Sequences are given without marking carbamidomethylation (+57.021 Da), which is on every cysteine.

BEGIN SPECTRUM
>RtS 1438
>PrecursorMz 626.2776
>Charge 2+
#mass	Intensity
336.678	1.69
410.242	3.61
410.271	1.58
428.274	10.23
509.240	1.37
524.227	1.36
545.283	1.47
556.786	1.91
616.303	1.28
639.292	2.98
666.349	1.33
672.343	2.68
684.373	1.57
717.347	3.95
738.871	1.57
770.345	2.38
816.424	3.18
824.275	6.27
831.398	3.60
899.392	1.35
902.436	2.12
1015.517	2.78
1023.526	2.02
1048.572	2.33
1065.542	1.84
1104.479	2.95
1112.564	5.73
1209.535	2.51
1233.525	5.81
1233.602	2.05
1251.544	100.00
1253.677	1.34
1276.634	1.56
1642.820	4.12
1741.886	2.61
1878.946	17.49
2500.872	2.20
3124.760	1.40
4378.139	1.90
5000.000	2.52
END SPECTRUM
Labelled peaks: 428.27 [y3+] | 672.34 [y5+] | 336.68 [y5++] | 524.23 [y8++] | 1104.48 [y9+] | 824.28 [b7+] | 770.35 [y6-NH3+] | 899.39 [y7-NH3+] | 1251.54 [precursor+]
Proposed sequence: FGMEDEDPRR
Reliability: fairly confident
Also possible: none in contention
Modifications: none | Molecular formula: C51H78N16O19S | Monoisotopic mass: 1250.5350 Da | Precursor mass error: +4.5 ppm | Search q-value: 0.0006 | Measured neutral mass: 1250.541 Da

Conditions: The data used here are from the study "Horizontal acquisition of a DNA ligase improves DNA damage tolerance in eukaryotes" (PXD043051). Taxonomy: Adineta vaga. Experimental condition: material: whole animal soluble protein extract. The sample was digested using trypsin. The mass spectrometer was timsTOF Pro.